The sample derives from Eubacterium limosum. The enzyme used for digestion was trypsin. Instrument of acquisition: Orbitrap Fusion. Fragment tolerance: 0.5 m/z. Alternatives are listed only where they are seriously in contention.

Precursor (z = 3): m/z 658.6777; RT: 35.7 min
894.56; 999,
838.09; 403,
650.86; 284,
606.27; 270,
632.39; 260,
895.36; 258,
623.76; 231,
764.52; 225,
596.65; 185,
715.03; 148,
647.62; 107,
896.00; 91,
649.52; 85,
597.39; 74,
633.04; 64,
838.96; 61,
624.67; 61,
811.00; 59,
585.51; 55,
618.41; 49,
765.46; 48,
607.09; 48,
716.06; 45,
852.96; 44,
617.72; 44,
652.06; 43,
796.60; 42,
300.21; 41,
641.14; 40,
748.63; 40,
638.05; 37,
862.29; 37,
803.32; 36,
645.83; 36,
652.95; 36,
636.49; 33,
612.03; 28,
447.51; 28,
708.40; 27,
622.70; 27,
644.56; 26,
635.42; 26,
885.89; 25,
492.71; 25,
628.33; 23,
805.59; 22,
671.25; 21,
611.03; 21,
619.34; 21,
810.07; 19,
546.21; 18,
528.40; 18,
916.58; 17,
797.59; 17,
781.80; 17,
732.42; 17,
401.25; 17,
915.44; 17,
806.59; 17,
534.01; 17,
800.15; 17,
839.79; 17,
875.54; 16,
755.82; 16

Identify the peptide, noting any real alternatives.
SVLFVSELDNTLLHSDGK
Match confidence: 0.99

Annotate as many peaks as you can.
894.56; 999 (y16++),
838.09; 403 (y15++),
650.86; 284 (b12-H2O++),
606.27; 270 (unknown),
632.39; 260 (unknown),
895.36; 258 (unknown),
623.76; 231 (unknown),
764.52; 225 (y14++),
596.65; 185 (y16+++),
715.03; 148 (y13++),
647.62; 107 (unknown),
896.00; 91 (unknown),
649.52; 85 (unknown),
597.39; 74 (unknown),
633.04; 64 (unknown),
838.96; 61 (unknown),
624.67; 61 (unknown),
811.00; 59 (unknown),
585.51; 55 (unknown),
618.41; 49 (unknown),
765.46; 48 (unknown),
607.09; 48 (unknown),
716.06; 45 (unknown),
852.96; 44 (unknown),
617.72; 44 (unknown),
652.06; 43 (unknown),
796.60; 42 (unknown),
300.21; 41 (b3+),
641.14; 40 (unknown),
748.63; 40 (unknown),
638.05; 37 (unknown),
862.29; 37 (unknown),
803.32; 36 (unknown),
645.83; 36 (unknown),
652.95; 36 (unknown),
636.49; 33 (unknown),
612.03; 28 (unknown),
447.51; 28 (unknown),
708.40; 27 (unknown),
622.70; 27 (unknown),
644.56; 26 (unknown),
635.42; 26 (unknown),
885.89; 25 (unknown),
492.71; 25 (y9++),
628.33; 23 (unknown),
805.59; 22 (unknown),
671.25; 21 (unknown),
611.03; 21 (unknown),
619.34; 21 (unknown),
810.07; 19 (unknown),
546.21; 18 (unknown),
528.40; 18 (unknown),
916.58; 17 (unknown),
797.59; 17 (unknown),
781.80; 17 (unknown),
732.42; 17 (unknown),
401.25; 17 (unknown),
915.44; 17 (unknown),
806.59; 17 (unknown),
534.01; 17 (unknown),
800.15; 17 (unknown),
839.79; 17 (unknown),
875.54; 16 (unknown),
755.82; 16 (unknown)

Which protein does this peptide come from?
HAD hydrolase family protein (PTZ04_07990, A0ABT5UMP8), residues 164 to 181 (not unique: other genes encoding it, 2).

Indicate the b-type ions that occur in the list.
b3.

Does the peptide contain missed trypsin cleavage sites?
None present.